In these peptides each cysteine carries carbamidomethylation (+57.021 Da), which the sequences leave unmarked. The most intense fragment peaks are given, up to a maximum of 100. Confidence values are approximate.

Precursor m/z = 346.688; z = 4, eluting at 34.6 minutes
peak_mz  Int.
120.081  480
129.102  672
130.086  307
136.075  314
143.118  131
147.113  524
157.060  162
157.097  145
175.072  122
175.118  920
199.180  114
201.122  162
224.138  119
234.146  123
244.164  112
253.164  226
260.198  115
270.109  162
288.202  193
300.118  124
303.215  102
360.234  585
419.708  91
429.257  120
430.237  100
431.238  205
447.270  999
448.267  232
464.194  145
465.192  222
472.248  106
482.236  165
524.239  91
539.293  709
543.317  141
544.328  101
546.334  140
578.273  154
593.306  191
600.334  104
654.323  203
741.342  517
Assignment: PSDLRPGDVSGKR 99%
Modified residues: none; Formula: C57H98N20O20; Monoisotopic mass: 1382.7266 Da; Intensity explained: 35%; Bond coverage: 7 of 12; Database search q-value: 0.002; Source protein: Non-muscle caldesmon (Cald1, Q62736); Protein positions: 502-514; Organism: Rattus norvegicus; Order not fixed by the main ion series: P1-S2, L4-D8
Interpreted peaks: 175.118: y1, 303.215: y2, 360.234: y3, 447.270: y4, 224.138: y4^2, 546.334: y5, 600.334: y11^2, 300.118: b3, 419.708: b8^2, 429.257: y4-18, 430.237: y4-17, 157.097: a2, 270.109: internal PGD

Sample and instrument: In terms of species, the sample is from Rattus norvegicus. For digestion, trypsin was used. Mass spectrometer: Q Exactive.